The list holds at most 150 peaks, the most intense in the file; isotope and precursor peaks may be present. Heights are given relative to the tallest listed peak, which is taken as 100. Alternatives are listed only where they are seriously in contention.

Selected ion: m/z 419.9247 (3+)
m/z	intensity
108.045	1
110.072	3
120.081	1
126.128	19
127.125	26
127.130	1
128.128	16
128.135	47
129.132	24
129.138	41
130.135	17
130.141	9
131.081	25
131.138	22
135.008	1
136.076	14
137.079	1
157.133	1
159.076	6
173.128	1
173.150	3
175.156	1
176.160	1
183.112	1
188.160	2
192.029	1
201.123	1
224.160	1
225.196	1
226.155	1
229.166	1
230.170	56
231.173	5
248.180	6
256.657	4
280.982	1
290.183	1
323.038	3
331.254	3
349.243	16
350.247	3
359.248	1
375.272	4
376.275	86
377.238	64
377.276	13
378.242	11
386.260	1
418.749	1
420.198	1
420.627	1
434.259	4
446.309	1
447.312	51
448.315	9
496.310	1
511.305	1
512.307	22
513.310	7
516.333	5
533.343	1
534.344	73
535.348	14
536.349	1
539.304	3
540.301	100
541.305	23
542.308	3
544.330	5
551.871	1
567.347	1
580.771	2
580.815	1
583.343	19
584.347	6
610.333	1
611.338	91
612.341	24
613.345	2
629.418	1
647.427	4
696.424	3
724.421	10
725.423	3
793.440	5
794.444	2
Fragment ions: y1 376.275, y2 447.312, y2^2 224.160, y3 534.344, y4 647.427, b1 377.238, b2 540.301, b3 611.338, b4 724.421, y1-NH3 359.248, y3-H2O 516.333, y4-H2O 629.418, b5-H2O 793.440, a1 349.243, a2 512.307, a3 583.343, a4 696.424, SA-CO internal 131.081, SA internal 159.076, LS-CO internal 173.128, LS-H2O internal 183.112, LS internal 201.123, immonium F 120.081, immonium Y 136.076, intact tag 230.170, reporter 126.128, reporter 127.125, reporter 127.130, reporter 128.128, reporter 128.135, reporter 129.132, reporter 129.138, reporter 130.135, reporter 130.141, reporter 131.138, immonium Y iso1 137.079, intact tag iso1 231.173, a1 iso1 350.247, y1 iso1 377.276, b1 iso1 378.242, y2 iso1 448.315, a2 iso1 513.310, y3 iso1 535.348, y3 iso2 536.349, b2 iso1 541.305, b2 iso2 542.308, a3 iso1 584.347, b3 iso1 612.341, b3 iso2 613.345, b4 iso1 725.423, b5-H2O iso1 794.444
Sequences that fit:
- (tmt)-FYALSAK(tmt)	0.98
Modifications: a TMT 6/10/11-plex tag on the N-terminus and a TMT 6/10/11-plex tag on K7; Elemental formula: C55[13C]8H98N10[15N]2O14; Error: -0.9 ppm; From protein: Calreticulin (Calr, P14211)

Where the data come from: Source organism: Mus musculus. Enzyme used for proteolysis: trypsin. The instrument in this experiment was Q Exactive Plus; ions were fragmented by HCD.